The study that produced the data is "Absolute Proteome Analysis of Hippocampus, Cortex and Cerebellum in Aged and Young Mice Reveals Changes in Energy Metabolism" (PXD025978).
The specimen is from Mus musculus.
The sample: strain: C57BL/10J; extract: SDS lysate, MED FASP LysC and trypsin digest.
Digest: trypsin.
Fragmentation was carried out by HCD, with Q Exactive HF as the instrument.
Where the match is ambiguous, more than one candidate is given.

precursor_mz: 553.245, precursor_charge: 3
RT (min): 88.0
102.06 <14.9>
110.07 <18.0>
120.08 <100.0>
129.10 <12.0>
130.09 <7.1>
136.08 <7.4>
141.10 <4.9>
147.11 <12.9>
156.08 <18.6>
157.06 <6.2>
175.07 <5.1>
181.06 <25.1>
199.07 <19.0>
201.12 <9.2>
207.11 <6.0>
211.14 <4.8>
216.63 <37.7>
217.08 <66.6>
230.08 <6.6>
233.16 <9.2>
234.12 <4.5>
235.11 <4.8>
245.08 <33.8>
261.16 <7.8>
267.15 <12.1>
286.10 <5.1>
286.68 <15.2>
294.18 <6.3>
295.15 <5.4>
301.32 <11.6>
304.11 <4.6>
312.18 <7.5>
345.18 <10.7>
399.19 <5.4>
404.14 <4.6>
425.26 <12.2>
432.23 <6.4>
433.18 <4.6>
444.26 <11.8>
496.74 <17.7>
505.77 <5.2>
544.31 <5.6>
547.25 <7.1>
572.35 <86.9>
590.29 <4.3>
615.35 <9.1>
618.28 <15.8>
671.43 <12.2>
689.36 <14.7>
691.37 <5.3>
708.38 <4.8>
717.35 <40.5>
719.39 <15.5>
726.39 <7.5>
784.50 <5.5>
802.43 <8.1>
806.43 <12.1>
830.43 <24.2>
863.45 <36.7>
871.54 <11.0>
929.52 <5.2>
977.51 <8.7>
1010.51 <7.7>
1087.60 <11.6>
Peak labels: 156.08 y1; 312.18 y2; 425.26 y3; 719.39 y5; 806.43 y6; 863.45 y7; 432.23 y7^2; 1010.51 y8; 505.77 y8^2; 245.08 b2; 217.08 a2; 304.11 a3; 547.25 p-H2O^3; 404.14 int. SSDN; 102.06 imm(E); 110.07 imm(H); 120.08 imm(F)
What it could be:
1) DESSDNFGSFFLRH, probability 99%
Molecular formula: C73H100N20O25
Theoretical neutral mass: 1656.7168 Da
Explained intensity: 39%
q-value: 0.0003
From protein: Leucine-rich PPR motif-containing protein, mitochondrial (Lrpprc, Q6PB66)
Protein's organism: Mus musculus
Neutral mass: 1656.713 Da
Order not shown by the fragments: D1-E2, S3-N6